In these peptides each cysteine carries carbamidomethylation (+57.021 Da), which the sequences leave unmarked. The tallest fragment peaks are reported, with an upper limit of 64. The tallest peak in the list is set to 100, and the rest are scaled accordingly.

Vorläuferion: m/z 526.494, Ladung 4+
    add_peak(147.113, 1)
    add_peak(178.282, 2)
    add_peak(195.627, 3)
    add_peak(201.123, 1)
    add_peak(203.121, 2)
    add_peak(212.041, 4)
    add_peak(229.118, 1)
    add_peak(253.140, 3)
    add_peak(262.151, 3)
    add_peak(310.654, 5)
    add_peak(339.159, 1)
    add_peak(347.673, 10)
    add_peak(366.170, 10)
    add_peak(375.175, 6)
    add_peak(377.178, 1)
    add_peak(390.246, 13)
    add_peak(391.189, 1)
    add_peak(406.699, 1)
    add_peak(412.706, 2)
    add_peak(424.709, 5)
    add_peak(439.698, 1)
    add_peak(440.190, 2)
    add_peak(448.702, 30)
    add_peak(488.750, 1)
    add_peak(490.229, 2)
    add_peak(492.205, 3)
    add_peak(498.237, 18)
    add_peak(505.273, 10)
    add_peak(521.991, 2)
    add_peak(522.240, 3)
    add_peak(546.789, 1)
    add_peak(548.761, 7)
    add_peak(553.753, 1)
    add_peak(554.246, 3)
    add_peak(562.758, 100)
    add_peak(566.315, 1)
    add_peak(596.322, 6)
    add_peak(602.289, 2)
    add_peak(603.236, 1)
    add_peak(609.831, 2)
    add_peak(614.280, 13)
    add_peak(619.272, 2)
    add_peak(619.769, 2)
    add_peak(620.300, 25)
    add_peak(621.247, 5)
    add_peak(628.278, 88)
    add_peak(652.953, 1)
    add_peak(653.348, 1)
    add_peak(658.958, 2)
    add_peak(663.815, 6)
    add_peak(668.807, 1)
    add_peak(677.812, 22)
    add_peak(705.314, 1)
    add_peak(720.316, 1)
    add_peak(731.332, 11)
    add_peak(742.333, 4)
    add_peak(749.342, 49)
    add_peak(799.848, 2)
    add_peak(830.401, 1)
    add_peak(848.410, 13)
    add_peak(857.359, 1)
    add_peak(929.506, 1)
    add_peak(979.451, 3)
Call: RHREDSDVEMVEDDSRK
Confidence: 99%
Elemental formula: C82H135N29O34S
Backbone bonds with an ion: 11 of 16
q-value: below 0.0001
Protein: DNA mismatch repair protein Mlh1 (MLH1, P40692)
Measured neutral mass: 2101.947 Da
Residues the ladder does not order: R1-D5, S15-R16
Peak identities: b9^2+ at 562.76, b10^2+ at 628.28, y6 at 749.34, b7^2+ at 448.70, y5 at 620.30, b11^2+ at 677.81, b8^2+ at 498.24, y3 at 390.25, y7 at 848.41, y6-H2O at 731.33, y6-H2O^2+ at 366.17, y4 at 505.27, b5^2+ at 347.67, y6^2+ at 375.18, y7^2+ at 424.71, y5^2+ at 310.65, b12^2+ at 742.33, prec-NH3^4+ at 522.24, y4^2+ at 253.14, y8 at 979.45, b9-NH3^2+ at 554.25, y3^2+ at 195.63, y8^2+ at 490.23, b10-NH3^2+ at 619.77, b13^2+ at 799.85, y5-H2O at 602.29, b7-NH3^2+ at 440.19, prec-H2O^4+ at 521.99, b10-H2O^2+ at 619.27, y7-H2O at 830.40, b9-H2O^2+ at 553.75, b11-H2O^2+ at 668.81, y1 at 147.11, b14^2+ at 857.36, b5-NH3^2+ at 339.16, b7-H2O^2+ at 439.70, b16^3+ at 652.95, internal VE-CO at 201.12, internal VE at 229.12, b6^2+ at 391.19, y12^2+ at 705.31

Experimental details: Species in the dataset: Homo sapiens and Mus musculus. Sample conditions: genotype: JMJD5 wild type. Enzymatic digestion was performed using trypsin. Data were collected with HCD fragmentation on Orbitrap Fusion Lumos.